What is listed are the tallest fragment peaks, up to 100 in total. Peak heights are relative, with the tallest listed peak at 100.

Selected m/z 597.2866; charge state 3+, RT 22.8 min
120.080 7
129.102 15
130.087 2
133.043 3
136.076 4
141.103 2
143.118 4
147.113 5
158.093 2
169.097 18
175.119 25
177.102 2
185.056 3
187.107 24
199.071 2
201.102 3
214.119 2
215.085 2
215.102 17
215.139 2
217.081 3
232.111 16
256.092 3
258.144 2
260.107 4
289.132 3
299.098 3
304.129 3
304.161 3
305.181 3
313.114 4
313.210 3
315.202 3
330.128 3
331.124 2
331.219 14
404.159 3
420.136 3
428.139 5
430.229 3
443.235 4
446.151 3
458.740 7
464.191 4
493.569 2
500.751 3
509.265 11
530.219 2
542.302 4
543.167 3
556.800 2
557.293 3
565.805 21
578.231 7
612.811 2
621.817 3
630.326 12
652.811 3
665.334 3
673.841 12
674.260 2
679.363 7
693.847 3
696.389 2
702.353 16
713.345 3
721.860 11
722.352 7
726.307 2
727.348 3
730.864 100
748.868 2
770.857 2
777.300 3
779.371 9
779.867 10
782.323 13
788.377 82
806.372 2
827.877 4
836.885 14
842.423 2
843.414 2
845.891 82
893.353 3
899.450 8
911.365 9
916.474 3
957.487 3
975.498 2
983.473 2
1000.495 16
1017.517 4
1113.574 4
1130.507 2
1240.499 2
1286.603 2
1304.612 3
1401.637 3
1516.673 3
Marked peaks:
ion	m/z
y1 +R	175.119
y2 +R	331.219
y5 +HVE	696.389
y6^2 +Y	430.229
y7 +G	916.474
y7^2	458.740
y8 +T	1017.517
y8^2	509.265
y9^2 +I	565.805
y10^2 +E	630.326
y11^2 +S	673.841
y12^2 +G	702.353
y13^2 +G	730.864
y14^2 +D	788.377
y15^2 +D	845.891
b2 +VD	215.102
b3 +D	330.128
y1-NH3	158.093
y2-H2O	313.210
y3-NH3	443.235
y4-NH3	542.302
y5-NH3	679.363
y6-NH3	842.423
y7-NH3	899.450
y8-NH3	1000.495
y8-NH3^2	500.751
y9-NH3	1113.574
y9-H2O^2	556.800
y9-NH3^2	557.293
y10-NH3^2	621.817
y11-NH3^2	665.334
y13-H2O^2	721.860
y13-NH3^2	722.352
y14-H2O^2	779.371
y14-NH3^2	779.867
y15-H2O^2	836.885
a2	187.107
SE-H2O internal	199.071
IT internal	215.139
SE internal	217.081
GGSE internal	331.124
Imm-Y	136.076
Peptide call: VDDGGSEITGYHVERR 0.99
Mods: none
Formula: C74H116N24O28
Share of listed intensity explained: 71%
Protein match: Titin (TTN, Q8WZ42)
Precursor neutral mass: 1788.838 Da
Order not shown by the fragments: H12-E14
Further peaks fit a co-eluting peptide: C(+57.02)VC(+57.02)KDNVEGFNC(+57.02)ER, 3+, precursor 596.25. Ions: b2 260.107, y2 304.161, b3 420.136, y3 464.191, y4 578.231, b6 777.300, y6 782.323, y7 911.365

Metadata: organism=Homo sapiens. Recorded for this sample: clinical group: histologically normal; time: fetal; material: heart; extract: basic reversed-phase peptide fractionation; method: basic reversed-phase fractionation, LTQ Orbitrap Elite; fraction: 03. Precursors were fragmented using HCD.